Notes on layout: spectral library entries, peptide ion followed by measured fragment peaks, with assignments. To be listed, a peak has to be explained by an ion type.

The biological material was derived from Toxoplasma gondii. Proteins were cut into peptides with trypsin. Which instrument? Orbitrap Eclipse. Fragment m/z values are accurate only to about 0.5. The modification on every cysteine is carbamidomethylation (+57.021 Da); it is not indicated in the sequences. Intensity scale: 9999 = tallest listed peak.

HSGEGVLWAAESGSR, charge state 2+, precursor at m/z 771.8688
[175.16,2245] y1|[197.13,825] a2|[225.12,3361] b2|[282.16,980] b3|
[383.18,929] a4|[406.23,867] y4|[411.21,747] b4|[468.23,751] b5|
[539.29,776] a6|[549.34,681] b6-18|[567.40,1118] b6|[606.37,1071] y6|
[662.35,663] b7-18|[677.42,2005] y7|[678.45,874] y7 M+1|[680.54,993] b7|
[763.07,9999] p-18(2+)|[863.49,2224] y8|[864.53,1399] y8 M+1|[866.60,584] b8|
[976.62,2551] y9|[977.60,1582] y9 M+1|[1132.71,1257] y11|[1133.79,753] y11 M+1|
[1318.80,3371] y13|[1319.74,2383] y13 M+1|[1405.78,2700] y14|[1406.68,2300] y14 M+1
Posterior probability: 0.99

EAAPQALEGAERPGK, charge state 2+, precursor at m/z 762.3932
[129.12,1348] y1-18|[147.11,439] y1|[201.10,847] b2|[341.23,530] a4|
[457.38,774] y4|[568.47,866] b6 or y5-18|[627.12,9999] y12(2+)|[657.44,630] y6|
[662.56,1631] y13(2+)|[697.99,650] y14(2+)|[714.47,2455] y7|[715.45,1346] y7 M+1|
[753.68,2837] p-18(2+)|[843.57,2236] y8|[920.66,2001] b10-18|[956.62,2197] y9|
[957.52,958] y9 M+1|[1027.66,2719] y10|[1028.68,1009] y10 M+1|[1252.73,1983] y12|
[1253.87,500] y12 M+1
Posterior probability: 0.99

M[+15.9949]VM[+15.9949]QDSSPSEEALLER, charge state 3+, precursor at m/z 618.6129
[120.00,3412] a1|[157.08,5119] y1-18|[175.13,9999] y1|[304.07,3601] y2|
[417.28,4113] y3|[454.89,4056] b8(2+)|[522.61,4877] y9(2+)|[530.28,6265] y4|
[601.44,6767] y5|[609.74,6611] y11(2+)|[667.18,7527] y12(2+)|[730.48,7561] y6|
[859.42,3246] y7|[946.48,5671] y8
Posterior probability: 0.99